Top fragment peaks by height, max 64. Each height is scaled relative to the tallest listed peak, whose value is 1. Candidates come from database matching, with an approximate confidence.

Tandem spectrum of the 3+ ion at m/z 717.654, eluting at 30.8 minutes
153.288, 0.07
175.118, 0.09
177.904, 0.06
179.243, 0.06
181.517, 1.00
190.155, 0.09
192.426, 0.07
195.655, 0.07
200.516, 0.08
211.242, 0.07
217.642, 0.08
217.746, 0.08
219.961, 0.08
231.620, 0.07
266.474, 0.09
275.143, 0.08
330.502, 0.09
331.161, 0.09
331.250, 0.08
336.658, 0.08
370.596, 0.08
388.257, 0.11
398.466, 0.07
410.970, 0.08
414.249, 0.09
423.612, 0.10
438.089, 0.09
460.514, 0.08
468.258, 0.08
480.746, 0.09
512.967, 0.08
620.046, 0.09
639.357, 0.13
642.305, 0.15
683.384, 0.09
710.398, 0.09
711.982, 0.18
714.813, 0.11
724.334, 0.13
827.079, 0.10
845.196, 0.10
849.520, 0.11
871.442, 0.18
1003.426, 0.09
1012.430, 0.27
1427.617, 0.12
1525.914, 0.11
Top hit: KSDMYVFC(cam)C(cam)SYAHNVAAK
How sure: 90%
Explained intensity: 19%
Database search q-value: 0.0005
Protein match: Guanosine nucleotide diphosphate dissociation inhibitor (CHLRE_09g388467v5, A8J146)
Location: 330-347
Taxon: Chlamydomonas reinhardtii
Order taken from the database: K1-D3, M4-V6, F7-C9, S10-Y11, H13-N14, V15-K18
Fragment matches:
711.98	p-NH3³⁺
639.36	y6
724.33	b6
1427.62	y12
388.26	y4
480.75	y9²⁺
710.40	y7
1003.43	y17-NH3²⁺
331.16	b3

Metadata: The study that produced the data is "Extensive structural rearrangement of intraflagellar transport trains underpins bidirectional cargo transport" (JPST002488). Material from Chlamydomonas reinhardtii was analysed. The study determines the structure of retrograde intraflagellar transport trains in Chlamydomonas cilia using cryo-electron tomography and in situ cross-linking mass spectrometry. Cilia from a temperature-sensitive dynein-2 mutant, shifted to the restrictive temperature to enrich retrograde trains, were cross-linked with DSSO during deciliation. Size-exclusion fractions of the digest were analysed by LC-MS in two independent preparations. Sample conditions: strain: CC-4422 (dhc1b-3, mt+); genotype: dhc1b-3 temperature-sensitive dynein-2 heavy chain mutant; material: cilia; treatment: 34 °C for 10 hours, in situ DSSO cross-linking; medium: Tris-acetate-phosphate (TAP); extract: DSSO cross-linked peptides, size exclusion chromatography fraction; fraction: SEC C4. Digestion enzyme: trypsin. Recorded on Orbitrap Eclipse.